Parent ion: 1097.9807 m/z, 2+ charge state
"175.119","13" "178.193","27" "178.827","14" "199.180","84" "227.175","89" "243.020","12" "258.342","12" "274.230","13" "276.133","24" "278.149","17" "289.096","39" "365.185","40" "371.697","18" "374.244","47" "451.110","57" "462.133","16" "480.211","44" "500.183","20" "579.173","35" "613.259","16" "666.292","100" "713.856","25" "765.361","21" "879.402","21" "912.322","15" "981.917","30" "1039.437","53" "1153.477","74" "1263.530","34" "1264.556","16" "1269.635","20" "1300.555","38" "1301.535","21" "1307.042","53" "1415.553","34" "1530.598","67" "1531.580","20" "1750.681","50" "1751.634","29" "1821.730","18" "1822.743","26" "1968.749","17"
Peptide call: LLFAGYDDFNC[Carbamidomethyl]NVWDSMK
Chance of being right: 0.99
Calculated mass: 2193.9500 Da
Error: -1.4 ppm
Intensity explained: 56%
From protein: Guanine nucleotide-binding protein G(I)/G(S)/G(T) subunit beta-3 (GNB3, P16520)
Species: Homo sapiens
Stretches of unproven order: G5-Y6, S16-K18
Marked peaks: y(3) 365.185, y(4) 480.211, y(5) 666.292, y(6) 765.361, y(7) 879.402, y(8) 1039.437, y(9) 1153.477, y(10) 1300.555, y(12) 1530.598, y(14) 1750.681, y(15) 1821.730, b(2) 227.175, b(3) 374.244, a(2) 199.180, internal-FAG 276.133, y(15) M+1 1822.743

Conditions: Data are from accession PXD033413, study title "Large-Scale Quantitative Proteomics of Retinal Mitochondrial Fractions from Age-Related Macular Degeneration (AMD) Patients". The sample was prepared from Homo sapiens. Sample details: material: retinal pigment epithelium, organelle-enriched fraction; clinical group: no AMD (Minnesota Grading System stage 1). The protein sample was treated with trypsin for digestion. The mass spectrometer used for acquisition was Orbitrap Fusion Lumos.